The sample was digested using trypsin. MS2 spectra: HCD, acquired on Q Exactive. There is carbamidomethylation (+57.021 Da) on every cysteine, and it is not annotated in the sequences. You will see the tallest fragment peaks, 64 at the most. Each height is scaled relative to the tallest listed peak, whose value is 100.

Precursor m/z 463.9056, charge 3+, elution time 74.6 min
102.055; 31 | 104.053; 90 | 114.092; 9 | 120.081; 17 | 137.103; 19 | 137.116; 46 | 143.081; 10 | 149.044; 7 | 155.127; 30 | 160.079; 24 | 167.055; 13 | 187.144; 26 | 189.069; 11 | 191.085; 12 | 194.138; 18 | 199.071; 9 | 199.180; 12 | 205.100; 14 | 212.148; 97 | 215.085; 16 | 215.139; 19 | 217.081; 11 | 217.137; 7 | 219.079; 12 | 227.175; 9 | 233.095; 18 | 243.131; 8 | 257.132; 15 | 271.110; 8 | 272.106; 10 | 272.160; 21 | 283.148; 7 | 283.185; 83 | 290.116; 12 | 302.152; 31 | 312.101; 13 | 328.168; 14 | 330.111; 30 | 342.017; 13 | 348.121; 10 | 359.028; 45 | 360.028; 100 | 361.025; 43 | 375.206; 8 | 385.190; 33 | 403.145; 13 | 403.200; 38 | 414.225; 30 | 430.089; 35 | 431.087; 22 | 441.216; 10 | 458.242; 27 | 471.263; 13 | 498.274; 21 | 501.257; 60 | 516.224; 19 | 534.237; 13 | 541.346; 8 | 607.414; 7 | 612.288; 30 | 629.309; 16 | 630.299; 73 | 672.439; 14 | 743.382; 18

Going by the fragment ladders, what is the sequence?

In neutral form, the 3+ precursor at m/z 463.9056 has a mass of 1388.695 Da.

Beginning at water plus a proton (19.018), read the y ions from the C-terminus:
y1 155.127: +136.109 = K(+8.01)
y2 212.148: +57.021 = G
y3 283.185: +71.037 = A
y4 414.225: +131.040 = M
y5 501.257: +87.032 = S
y6 630.299: +129.042 = E
y7 743.382: +113.083 = L/I
From the end of the y ladder to the whole peptide (MH+): 646.32 = a gap, left open

b series, N-terminal residue first, counted from a proton (1.007):
b2 233.095: +232.088 = a gap that could be M + T
b4 403.200: +170.105 = a gap that could be A + V, or G + L/I
b5 534.237: +131.037 = M

Joining the ladders at b 534.237 and y 743.382: 113.09 = L/I

These steps get as far as {232.088}{170.105}MLLESMAGK[+8.0142], leaving the gaps open. I and L are not distinguished.

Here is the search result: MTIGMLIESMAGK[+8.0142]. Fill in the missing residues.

Gap 232.088 -> MT (232.088)
Gap 170.105 -> IG (170.106)
Whole peptide: calculated 1388.696 Da, measured 1388.695.

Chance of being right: 99%
Assigned peaks: 155.13 [y1 +K[+8.0142]]; 212.15 [y2 +G]; 283.19 [y3 +A]; 414.23 [y4 +M]; 501.26 [y5 +S]; 630.30 [y6 +E]; 743.38 [y7 +I]; 233.10 [b2 +MT]; 403.20 [b4 +IG]; 534.24 [b5 +M]; 137.12 [y1-H2O]; 194.14 [y2-H2O]; 612.29 [y6-H2O]; 215.09 [b2-H2O]; 328.17 [b3-H2O]; 385.19 [b4-H2O]; 516.22 [b5-H2O]; 629.31 [b6-H2O]; 205.10 [a2]; 375.21 [a4]; 187.14 [int(TI-CO)]; 189.07 [int(GM)]; 191.09 [int(SM-CO)]; 199.07 [int(ES-H2O)]; 199.18 [int(LI-CO)]; 215.14 [int(TI)]; 217.08 [int(ES)]; 219.08 [int(SM)]; 227.18 [int(LI)]; 243.13 [int(IE)]; 272.11 [int(SMA-H2O)]; 272.16 [int(TIG)]; 290.12 [int(SMA)]; 302.15 [int(IGM)]; 330.11 [int(ESM-H2O)]; 348.12 [int(ESM)]; 102.06 [imm. E]; 104.05 [imm. M]